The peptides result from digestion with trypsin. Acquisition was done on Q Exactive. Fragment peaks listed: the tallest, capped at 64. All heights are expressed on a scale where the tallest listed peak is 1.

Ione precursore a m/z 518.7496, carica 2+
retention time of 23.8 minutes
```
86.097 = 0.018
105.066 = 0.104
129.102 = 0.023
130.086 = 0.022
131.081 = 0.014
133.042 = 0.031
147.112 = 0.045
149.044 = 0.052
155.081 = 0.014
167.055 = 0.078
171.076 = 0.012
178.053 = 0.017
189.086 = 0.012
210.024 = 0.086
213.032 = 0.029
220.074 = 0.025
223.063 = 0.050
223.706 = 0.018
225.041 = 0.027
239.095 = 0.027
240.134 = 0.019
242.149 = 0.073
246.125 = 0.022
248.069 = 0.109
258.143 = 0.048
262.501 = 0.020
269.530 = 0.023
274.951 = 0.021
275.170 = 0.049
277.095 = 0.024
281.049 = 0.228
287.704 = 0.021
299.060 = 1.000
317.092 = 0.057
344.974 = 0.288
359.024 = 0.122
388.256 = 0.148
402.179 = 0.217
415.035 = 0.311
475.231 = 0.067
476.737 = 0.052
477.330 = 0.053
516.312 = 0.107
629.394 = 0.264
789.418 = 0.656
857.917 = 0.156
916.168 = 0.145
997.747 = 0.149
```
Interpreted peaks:
147.112: y1 +K
275.170: y2 +Q
388.256: y3 +I
516.312: y4 +Q
629.394: y5 +L
789.418: y6 +C(cam)
475.231: y7^2 +C(cam)
248.069: b2 +SC(cam)
129.102: y1-18
130.086: y1-17
258.143: y2-17
220.074: a2
402.179: int C(cam)LQ
86.097: imm. L/I
133.042: imm. C(cam)
ID: SC(cam)C(cam)LQIQK
Reliability: 99%
Formula: C41H73N13O14S2
Calculated mass: 1035.4841 Da
Cleavages seen: 7 of 7
Stretches of unproven order: none